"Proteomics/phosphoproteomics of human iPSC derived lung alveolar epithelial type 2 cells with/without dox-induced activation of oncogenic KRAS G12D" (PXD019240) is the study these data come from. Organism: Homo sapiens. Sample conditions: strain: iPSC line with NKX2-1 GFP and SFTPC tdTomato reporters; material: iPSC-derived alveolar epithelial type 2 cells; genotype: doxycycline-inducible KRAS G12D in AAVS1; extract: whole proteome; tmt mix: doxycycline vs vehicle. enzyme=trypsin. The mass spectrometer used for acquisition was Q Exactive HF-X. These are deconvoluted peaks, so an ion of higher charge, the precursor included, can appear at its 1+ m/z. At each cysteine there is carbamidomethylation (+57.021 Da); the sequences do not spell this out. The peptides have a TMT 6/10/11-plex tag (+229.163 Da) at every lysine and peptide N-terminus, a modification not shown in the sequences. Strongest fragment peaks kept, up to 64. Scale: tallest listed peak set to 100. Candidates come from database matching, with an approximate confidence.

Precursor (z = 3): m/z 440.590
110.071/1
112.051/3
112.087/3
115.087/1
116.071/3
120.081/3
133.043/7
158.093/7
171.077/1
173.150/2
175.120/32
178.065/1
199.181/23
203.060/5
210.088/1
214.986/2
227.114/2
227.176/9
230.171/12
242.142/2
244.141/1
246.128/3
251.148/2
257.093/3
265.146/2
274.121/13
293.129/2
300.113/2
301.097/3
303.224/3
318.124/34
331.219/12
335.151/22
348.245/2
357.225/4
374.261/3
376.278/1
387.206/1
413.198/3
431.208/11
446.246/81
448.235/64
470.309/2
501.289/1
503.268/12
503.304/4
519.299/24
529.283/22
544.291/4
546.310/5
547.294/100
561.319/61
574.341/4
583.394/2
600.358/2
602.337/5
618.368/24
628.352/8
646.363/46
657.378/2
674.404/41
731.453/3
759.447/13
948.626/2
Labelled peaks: {"immonium R-NH3": 112.087, "immonium C(cam)": 133.043, "y_1-NH3+": 158.093, "y_1+": 175.120, "LI-CO internal": 199.181, "LI internal": 227.176, "cleaved tag": 230.171, "LC-CO internal": 246.128, "LC internal": 274.121, "a_1+": 303.224, "y_2-NH3+": 318.124, "b_1+": 331.219, "y_2+": 335.151, "ILC internal": 387.206, "y_3-NH3+": 431.208, "b_2+": 446.246, "y_3+": 448.235, "a_3+": 519.299, "b_3-H2O+": 529.283, "y_4-NH3+": 544.291, "b_3+": 547.294, "y_4+": 561.319, "a_4+": 618.368, "b_4-H2O+": 628.352, "b_4+": 646.363, "y_5-NH3+": 657.378, "y_5+": 674.404, "a_5+": 731.453, "b_5+": 759.447}
Best candidate: TDTVLILCR (prob. 99%)
Monoisotopic mass: 1318.7482 Da | Bond coverage: 8 of 8 | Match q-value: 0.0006 | Taxon: Homo sapiens | Observed mass: 1318.748 Da | Residues whose order the peaks leave open: none